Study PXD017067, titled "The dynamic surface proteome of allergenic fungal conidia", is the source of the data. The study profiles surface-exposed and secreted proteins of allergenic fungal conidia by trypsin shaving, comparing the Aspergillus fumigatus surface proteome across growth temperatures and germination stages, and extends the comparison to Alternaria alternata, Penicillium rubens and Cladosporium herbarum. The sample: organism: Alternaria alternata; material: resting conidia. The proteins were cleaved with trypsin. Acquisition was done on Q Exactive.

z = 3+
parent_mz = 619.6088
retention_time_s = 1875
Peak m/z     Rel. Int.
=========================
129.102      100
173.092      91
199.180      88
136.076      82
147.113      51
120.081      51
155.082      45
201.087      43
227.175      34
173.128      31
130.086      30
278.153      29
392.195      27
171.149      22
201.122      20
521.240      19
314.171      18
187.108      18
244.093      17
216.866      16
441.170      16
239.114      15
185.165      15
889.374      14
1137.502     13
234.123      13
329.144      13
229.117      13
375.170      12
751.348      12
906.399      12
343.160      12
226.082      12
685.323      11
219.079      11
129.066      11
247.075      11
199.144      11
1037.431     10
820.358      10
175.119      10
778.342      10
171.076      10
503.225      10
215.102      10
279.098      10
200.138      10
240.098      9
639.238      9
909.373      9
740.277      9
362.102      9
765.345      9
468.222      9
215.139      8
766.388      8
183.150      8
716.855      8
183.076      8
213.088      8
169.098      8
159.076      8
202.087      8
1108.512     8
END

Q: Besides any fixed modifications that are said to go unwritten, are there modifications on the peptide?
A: No, there is none to report.

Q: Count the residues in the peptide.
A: A total of 15 residues.

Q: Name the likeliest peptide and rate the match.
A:
1. AEQAERYEEMVENMK (0.99)

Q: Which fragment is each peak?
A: 129.102 y1-H2O, 130.086 y1-NH3, 136.076 imm(Y), 147.113 y1, 173.092 a2, 183.076 b2-H2O, 201.087 b2, 278.153 y2, 329.144 b3, 343.160 internal VEN, 375.170 y3-NH3, 392.195 y3, 503.225 y4-H2O, 521.240 y4, 685.323 b6, 751.348 y6, 820.358 y13-NH3(2+)